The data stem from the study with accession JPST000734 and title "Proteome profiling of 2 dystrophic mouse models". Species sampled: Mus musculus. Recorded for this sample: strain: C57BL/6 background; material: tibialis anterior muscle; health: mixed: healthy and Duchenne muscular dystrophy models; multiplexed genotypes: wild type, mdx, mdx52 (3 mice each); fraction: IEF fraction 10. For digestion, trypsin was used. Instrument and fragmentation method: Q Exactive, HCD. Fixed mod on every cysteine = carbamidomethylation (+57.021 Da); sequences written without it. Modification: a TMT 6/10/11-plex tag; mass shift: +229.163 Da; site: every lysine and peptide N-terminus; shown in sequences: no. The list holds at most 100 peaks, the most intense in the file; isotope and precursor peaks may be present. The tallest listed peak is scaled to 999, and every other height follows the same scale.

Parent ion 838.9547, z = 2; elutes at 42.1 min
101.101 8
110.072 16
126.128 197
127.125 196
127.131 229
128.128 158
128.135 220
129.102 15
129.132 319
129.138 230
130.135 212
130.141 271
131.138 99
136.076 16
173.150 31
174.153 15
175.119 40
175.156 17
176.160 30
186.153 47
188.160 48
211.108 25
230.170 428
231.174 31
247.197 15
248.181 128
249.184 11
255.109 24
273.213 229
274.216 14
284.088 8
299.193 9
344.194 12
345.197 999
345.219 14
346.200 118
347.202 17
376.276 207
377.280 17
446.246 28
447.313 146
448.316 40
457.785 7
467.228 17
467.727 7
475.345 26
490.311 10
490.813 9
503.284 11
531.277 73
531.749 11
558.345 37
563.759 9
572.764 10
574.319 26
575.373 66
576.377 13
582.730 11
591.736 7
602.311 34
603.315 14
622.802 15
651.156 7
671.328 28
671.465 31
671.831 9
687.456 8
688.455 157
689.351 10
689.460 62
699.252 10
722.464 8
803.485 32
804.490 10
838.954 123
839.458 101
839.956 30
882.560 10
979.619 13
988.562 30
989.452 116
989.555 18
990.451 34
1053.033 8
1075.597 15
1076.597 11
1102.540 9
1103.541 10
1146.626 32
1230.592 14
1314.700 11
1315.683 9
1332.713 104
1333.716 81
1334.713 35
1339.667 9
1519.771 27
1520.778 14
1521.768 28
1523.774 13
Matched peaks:
* 376.276 = y1+
* 447.313 = y2+
* 575.373 = y3+
* 688.455 = y4+
* 803.485 = y5+
* 988.562 = y7+
* 1075.597 = y8+
* 1146.626 = y9+
* 1332.713 = y10+
* 345.197 = b1+
* 531.277 = b2+
* 602.311 = b3+
* 689.351 = b4+
* 989.452 = b7+
* 1102.540 = b8+
* 1230.592 = b9+
* 558.345 = y3-NH3+
* 1314.700 = y10-H2O+
* 1315.683 = y10-NH3+
* 503.284 = a2+
* 574.319 = a3+
* 838.954 = precursor++
* 230.170 = whole tag
* 126.128 = tag reporter
* 127.125 = tag reporter
* 127.131 = tag reporter
* 128.128 = tag reporter
* 128.135 = tag reporter
* 129.132 = tag reporter
* 129.138 = tag reporter
* 130.135 = tag reporter
* 130.141 = tag reporter
* 131.138 = tag reporter
* 231.174 = whole tag M+1
* 346.200 = b1+ M+1
* 347.202 = b1+ M+2
* 377.280 = y1+ M+1
* 448.316 = y2+ M+1
* 576.377 = y3+ M+1
* 603.315 = b3+ M+1
* 689.460 = y4+ M+1
* 804.490 = y5+ M+1
* 839.458 = precursor++ M+1
* 839.956 = precursor++ M+2
* 990.451 = b7+ M+1
* 1076.597 = y8+ M+1
* 1103.541 = b8+ M+1
* 1333.716 = y10+ M+1
* 1334.713 = y10+ M+2
Likeliest peptide: N[Deamidated]WASGQDLQAK [99%]
Formula: C68[13C]8H119N17[15N]2O23; Monoisotopic mass: 1675.8935 Da; Precursor error: +0.8 ppm; Bond coverage: 9 of 10; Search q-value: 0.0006; Taxon: Mus musculus